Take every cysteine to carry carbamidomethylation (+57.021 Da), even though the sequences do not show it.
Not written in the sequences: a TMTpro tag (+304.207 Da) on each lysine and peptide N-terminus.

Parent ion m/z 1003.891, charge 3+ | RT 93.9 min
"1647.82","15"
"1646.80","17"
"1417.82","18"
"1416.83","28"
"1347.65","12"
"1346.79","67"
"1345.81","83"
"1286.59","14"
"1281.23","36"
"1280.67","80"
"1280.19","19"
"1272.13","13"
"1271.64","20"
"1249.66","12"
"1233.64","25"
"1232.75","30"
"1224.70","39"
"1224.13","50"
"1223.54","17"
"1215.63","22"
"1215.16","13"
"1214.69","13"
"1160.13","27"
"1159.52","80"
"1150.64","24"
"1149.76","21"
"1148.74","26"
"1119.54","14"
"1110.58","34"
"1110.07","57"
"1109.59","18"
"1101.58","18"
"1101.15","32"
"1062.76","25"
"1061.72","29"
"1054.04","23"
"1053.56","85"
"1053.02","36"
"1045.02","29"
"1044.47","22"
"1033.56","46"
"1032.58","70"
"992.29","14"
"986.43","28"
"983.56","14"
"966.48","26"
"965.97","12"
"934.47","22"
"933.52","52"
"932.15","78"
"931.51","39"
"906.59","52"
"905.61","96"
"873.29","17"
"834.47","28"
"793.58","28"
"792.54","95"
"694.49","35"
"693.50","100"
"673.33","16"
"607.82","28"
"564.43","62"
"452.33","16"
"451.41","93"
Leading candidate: SAENGAVVSLIADDNTSGVIVELK, probability 0.99
Mods: only the fixed ones | Formula: C118[13C]14H223N29[15N]4O45 | Intensity explained: 70% | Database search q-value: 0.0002 | Source protein: Elongation factor Ts (tsf, A0A291QGI1) | Observed mass: 3008.651 Da | Residues whose order the peaks leave open: S1-A6, G18-V19
Peak assignments: 693.50: y3+ | 905.61: y5+ | 792.54: y4+ | 451.41: y1+ | 1345.81: b11+ | 1159.52: b21++ | 1280.67: b23++ | 1032.58: b8+ | 1346.79: b11+ isotope | 564.43: y2+ | 1110.07: b20++ | 933.52: b7+ | 906.59: y5+ isotope | 1224.13: b22++ | 1033.56: b8+ isotope | 931.51: b16++ | 1053.02: b19++ | 694.49: y3+ isotope | 1232.75: b10+ | 1061.72: y7+ | 793.58: y4+ isotope | 1416.83: b12+ | 834.47: b6+ | 1148.74: y8+ | 1233.64: b10+ isotope | 1062.76: y7+ isotope | 934.47: b7+ isotope | 1215.63: b10-NH3+ | 1149.76: y8+ isotope | 1417.82: b12+ isotope | 1101.58: b9-H2O+ | 1646.80: b14+ | 452.33: y1+ isotope | 1647.82: b14+ isotope | 1119.54: b9+ | 1214.69: b10-H2O+ or b22-H2O++ | 1249.66: y9+ | 965.97: b17-H2O++

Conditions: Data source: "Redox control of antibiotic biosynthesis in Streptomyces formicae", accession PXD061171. The sample material stems from Streptomyces formicae. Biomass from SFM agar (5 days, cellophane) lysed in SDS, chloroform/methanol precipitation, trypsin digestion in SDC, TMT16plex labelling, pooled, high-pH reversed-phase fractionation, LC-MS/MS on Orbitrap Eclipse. Sample conditions: material: whole-cell biomass; medium: SFM agar; time: 5 days growth. Protease used: trypsin. The spectra come from Orbitrap Eclipse, and fragmentation was by CID. The fragment scans are low resolution (about ±0.5 m/z).